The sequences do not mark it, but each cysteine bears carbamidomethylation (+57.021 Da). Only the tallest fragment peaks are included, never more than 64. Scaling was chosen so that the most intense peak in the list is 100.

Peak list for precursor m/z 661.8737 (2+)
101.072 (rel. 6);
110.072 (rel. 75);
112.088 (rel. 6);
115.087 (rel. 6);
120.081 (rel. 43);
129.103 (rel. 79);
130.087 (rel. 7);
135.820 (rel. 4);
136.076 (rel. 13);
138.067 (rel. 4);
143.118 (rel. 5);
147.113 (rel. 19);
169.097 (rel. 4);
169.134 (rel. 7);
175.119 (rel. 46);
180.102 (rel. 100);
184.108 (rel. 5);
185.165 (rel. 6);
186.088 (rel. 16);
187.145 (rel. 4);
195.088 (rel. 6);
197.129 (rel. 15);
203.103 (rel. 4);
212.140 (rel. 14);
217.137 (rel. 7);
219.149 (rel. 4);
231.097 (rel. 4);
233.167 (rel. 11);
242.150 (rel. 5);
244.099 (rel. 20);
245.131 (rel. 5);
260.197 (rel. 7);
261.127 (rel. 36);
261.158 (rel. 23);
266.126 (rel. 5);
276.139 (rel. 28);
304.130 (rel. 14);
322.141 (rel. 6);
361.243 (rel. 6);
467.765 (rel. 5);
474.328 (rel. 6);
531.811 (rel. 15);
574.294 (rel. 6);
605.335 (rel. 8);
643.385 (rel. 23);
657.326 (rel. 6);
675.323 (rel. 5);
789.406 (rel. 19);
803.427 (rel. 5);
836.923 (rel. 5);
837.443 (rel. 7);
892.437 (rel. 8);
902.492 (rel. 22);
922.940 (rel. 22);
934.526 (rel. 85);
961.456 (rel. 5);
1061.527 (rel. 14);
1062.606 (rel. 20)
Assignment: IM(+15.99)KPFSEITIK, very strong, 99%
Chemical formula: C61H103N13O17S
Mass error: +1.0 ppm
Intensity explained: 37%
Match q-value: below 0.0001
Source protein: Large ribosomal subunit protein uL22 (rplV, A1B032)
Observed mass: 1321.733 Da
Peak assignments: 120.081 = imm. F, 129.103 = y1-H2O, 130.087 = y1-NH3, 147.113 = y1, 197.129 = b2-CH4SO, 260.197 = y2, 261.127 = b2, 361.243 = y3, 467.765 = y8(2+), 474.328 = y4, 531.811 = y9(2+), 605.335 = y10(2+), 934.526 = y8, 1062.606 = y9

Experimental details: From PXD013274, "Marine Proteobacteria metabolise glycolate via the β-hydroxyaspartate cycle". Biological source: Paracoccus denitrificans PD1222. Experimental condition: strain: PD1222; material: cells; time: mid-exponential phase; extract: SDS lysate, tryptic peptides (SP3). The digesting enzyme was trypsin. Spectra from Q Exactive.